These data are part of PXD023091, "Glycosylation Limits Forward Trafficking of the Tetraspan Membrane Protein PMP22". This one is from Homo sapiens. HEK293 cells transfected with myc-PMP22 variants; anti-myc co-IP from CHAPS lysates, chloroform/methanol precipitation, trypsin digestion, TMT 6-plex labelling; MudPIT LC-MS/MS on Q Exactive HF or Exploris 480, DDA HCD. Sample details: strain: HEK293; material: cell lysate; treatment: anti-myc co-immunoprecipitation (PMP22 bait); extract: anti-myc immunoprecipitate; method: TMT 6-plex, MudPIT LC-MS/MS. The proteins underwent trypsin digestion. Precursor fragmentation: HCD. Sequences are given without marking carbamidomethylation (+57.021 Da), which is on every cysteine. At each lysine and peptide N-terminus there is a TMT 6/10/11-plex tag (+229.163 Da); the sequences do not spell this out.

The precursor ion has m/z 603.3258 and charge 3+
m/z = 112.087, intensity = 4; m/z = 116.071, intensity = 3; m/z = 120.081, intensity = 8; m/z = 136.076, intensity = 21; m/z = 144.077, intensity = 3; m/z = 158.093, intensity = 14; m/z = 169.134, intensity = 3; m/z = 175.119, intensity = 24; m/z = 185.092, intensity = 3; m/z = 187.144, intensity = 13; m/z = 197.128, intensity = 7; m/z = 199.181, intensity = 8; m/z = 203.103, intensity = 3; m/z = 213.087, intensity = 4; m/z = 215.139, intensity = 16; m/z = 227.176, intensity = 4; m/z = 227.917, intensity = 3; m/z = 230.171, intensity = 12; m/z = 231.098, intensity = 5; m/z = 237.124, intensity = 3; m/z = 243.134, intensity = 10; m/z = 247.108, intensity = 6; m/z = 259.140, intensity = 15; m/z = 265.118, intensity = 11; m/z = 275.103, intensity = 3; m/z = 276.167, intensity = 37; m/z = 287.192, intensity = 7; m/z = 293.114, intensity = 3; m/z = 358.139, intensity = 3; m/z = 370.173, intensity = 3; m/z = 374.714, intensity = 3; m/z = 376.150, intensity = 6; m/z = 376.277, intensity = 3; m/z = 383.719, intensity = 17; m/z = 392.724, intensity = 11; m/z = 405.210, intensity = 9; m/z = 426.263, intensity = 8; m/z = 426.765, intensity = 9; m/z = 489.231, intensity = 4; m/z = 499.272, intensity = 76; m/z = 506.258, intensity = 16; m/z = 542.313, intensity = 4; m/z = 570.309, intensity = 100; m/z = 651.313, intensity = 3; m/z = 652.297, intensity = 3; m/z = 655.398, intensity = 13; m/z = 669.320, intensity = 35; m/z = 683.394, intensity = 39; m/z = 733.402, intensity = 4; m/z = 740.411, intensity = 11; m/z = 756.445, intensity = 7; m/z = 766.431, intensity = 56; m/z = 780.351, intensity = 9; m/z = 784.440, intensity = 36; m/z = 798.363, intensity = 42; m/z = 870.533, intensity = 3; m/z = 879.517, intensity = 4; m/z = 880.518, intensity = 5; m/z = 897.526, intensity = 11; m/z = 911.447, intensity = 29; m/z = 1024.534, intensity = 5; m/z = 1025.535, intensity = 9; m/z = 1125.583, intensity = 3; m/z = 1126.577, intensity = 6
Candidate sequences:
  GPDALTLLEYTETR [0.99]
Mods: only the fixed ones | Chemical formula: C77[13C]4H131N18[15N]O27 | Precursor mass error: -0.6 ppm | Share of listed intensity explained: 87% | Observed mass: 1806.956 Da | Order not fixed by the main ion series: P2-D3
Matched peaks: 112.09 -> R-NH3 immonium, 136.08 -> Y immonium, 158.09 -> y1-NH3, 175.12 -> y1, 185.09 -> int PD-CO, 187.14 -> int LT-CO, 197.13 -> int LT-H2O, 199.18 -> int LL-CO, 203.10 -> int TE-CO, 213.09 -> int PD, 215.14 -> int LT, 227.18 -> int LL, 230.17 -> cleaved tag, 231.10 -> int TE, 237.12 -> int YT-CO, 243.13 -> int LE, 247.11 -> int YT-H2O, 259.14 -> y2-NH3, 265.12 -> int YT, 275.10 -> int EY-H2O, 276.17 -> y2, 287.19 -> b1, 293.11 -> int EY, 405.21 -> y3, 489.23 -> y4-NH3, 499.27 -> b3, 506.26 -> y4, 542.31 -> a4, 570.31 -> b4, 651.31 -> y5-H2O, 652.30 -> y5-NH3, 655.40 -> a5, 669.32 -> y5, 683.39 -> b5, 756.45 -> a6, 766.43 -> b6-H2O, 780.35 -> y6-H2O, 784.44 -> b6, 798.36 -> y6, 879.52 -> b7-H2O, 880.52 -> b7-H2O isotope, 897.53 -> b7, 911.45 -> y7, 1024.53 -> y8, 1125.58 -> y9